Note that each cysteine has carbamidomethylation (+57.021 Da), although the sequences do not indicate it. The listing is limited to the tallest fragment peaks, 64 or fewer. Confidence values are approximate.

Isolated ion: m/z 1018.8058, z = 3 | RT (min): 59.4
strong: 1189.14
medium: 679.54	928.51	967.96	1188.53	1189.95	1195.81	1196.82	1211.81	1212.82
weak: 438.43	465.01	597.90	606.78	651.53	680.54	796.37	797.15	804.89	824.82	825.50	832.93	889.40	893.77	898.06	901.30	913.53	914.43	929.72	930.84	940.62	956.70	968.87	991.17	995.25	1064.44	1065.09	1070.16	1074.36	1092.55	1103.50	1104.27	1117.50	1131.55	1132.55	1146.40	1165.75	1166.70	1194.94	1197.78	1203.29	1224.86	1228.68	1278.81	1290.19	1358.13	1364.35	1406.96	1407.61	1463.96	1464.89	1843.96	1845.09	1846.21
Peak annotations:
438.43 → b5
651.53 → a8
679.54 → b8
680.54 → b8 13C
796.37 → y17²⁺
928.51 → y10
1064.44 → b23²⁺
1188.53 → y25²⁺
1211.81 → y13
1212.82 → y13 13C
1278.81 → b14
1290.19 → b29²⁺
1406.96 → b15
1463.96 → b16
1464.89 → b16 13C
1843.96 → b20
Rank 1: GLPGP(+15.99)P(+15.99)GAP(+15.99)GPQGFQGPPGEPGEPGGSGPM(+15.99)GPR, probability 25%; alternatively GLP(+15.99)GPP(+15.99)GAPGP(+15.99)QGFQGPPGEPGEPGGSGPM(+15.99)GPR, probability 10%
The peaks do not settle the modification site.
Precursor neutral mass: 3053.396 Da

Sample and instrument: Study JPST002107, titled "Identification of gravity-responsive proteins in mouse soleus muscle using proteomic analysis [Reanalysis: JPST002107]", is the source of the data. The analysed material came from Mus musculus. Experimental condition: strain: C57BL/6J; material: soleus muscle; treatment: hypergravity. enzyme=trypsin. Instrument of acquisition: LTQ Orbitrap Elite. Fragment m/z values are accurate only to about 0.5.